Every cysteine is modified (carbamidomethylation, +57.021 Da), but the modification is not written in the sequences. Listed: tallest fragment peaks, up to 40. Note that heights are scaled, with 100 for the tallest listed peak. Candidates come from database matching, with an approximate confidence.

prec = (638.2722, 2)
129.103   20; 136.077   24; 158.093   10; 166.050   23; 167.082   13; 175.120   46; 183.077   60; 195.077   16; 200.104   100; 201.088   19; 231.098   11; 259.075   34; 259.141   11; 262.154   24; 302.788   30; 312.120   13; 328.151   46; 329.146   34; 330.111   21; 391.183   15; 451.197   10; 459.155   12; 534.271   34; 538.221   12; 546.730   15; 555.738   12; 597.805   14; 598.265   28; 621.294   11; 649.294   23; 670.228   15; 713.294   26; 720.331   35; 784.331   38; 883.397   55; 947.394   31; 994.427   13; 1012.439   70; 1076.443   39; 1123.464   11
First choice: AQEYADFM[+15.9949]ER 99%
Formula: C54H78N14O20S
Calculated monoisotopic mass: 1274.5238 Da
Bond coverage: 7 of 9
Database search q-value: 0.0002
Measured neutral mass: 1274.530 Da
Residues the ladder does not order: A1-Q2, M8-E9
Explained peaks:
129.103   20 ?; 136.077   24 immonium Y; 158.093   10 y1-NH3; 166.050   23 ?; 167.082   13 ?; 175.120   46 y1; 183.077   60 b2-NH3; 195.077   16 ?; 200.104   100 b2; 201.088   19 ?; 231.098   11 ?; 259.075   34 ?; 259.141   11 ?; 262.154   24 ?; 302.788   30 ?; 312.120   13 b3-NH3; 328.151   46 ?; 329.146   34 b3; 330.111   21 ?; 391.183   15 ?; 451.197   10 y3; 459.155   12 ?; 534.271   34 y4-CH4SO; 538.221   12 ?; 546.730   15 ?; 555.738   12 ?; 597.805   14 ?; 598.265   28 y4; 621.294   11 ?; 649.294   23 y5-CH4SO; 670.228   15 ?; 713.294   26 y5; 720.331   35 y6-CH4SO; 784.331   38 y6; 883.397   55 y7-CH4SO; 947.394   31 y7; 994.427   13 ?; 1012.439   70 y8-CH4SO; 1076.443   39 y8; 1123.464   11 ?

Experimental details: Species listed for the study: Mus musculus and Rattus norvegicus. The digesting enzyme was trypsin. Fragmentation | HCD.